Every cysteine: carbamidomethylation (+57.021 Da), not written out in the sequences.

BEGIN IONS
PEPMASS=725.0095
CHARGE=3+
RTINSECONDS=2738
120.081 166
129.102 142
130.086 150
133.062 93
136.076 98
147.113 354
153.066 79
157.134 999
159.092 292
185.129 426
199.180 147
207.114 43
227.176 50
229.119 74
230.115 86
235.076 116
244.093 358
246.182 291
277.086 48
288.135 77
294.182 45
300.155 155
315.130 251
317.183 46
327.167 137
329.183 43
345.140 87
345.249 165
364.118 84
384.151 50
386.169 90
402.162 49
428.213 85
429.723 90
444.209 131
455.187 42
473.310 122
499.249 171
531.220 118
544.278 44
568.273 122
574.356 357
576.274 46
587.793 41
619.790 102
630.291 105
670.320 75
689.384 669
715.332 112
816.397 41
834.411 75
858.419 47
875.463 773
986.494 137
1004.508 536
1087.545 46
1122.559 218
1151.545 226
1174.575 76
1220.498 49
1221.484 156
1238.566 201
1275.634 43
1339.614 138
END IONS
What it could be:
  AIDQASFTTSM(+15.99)EWDTQVVK (prob. 99%)
Calculated monoisotopic mass: 2172.0045 Da | Precursor mass error: +1.0 ppm | Explained intensity: 85% | Cleavages seen: 15 of 18 | Organism: Homo sapiens | Precursor neutral mass: 2172.007 Da | Order taken from the database: A1-I2, S6-T8
Assigned peaks: 120.08 -> imm(F), 129.10 -> y1-H2O, 130.09 -> y1-NH3, 147.11 -> y1, 157.13 -> a2, 159.09 -> imm(W), 185.13 -> b2, 229.12 -> int ID, 230.12 -> int TQ, 235.08 -> int SM(+15.99), 244.09 -> int DQ, 246.18 -> y2, 277.09 -> int M(+15.99)E, 300.16 -> b3, 315.13 -> int DQA, 329.18 -> int TQV, 345.14 -> int DTQ, 345.25 -> y3, 364.12 -> int SM(+15.99)E, 402.16 -> int DQAS, 428.21 -> b4, 429.72 -> y7-NH3 2+, 444.21 -> int DTQV, 473.31 -> y4, 499.25 -> b5, 531.22 -> int WDTQ, 544.28 -> y9-CH4SO 2+, 568.27 -> b6-H2O, 574.36 -> y5, 576.27 -> y9 2+, 587.79 -> y10-CH4SO 2+, 619.79 -> y10 2+, 670.32 -> y11 2+, 689.38 -> y6, 715.33 -> b7-H2O, 816.40 -> b8-H2O, 834.41 -> b8, 875.46 -> y7, 986.49 -> y8-H2O, 1004.51 -> y8, 1087.55 -> y9-CH4SO, 1151.55 -> y9, 1174.58 -> y10-CH4SO, 1238.57 -> y10, 1339.61 -> y11

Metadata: This one is from Homo sapiens. Enzyme: trypsin. Dissociation method: HCD.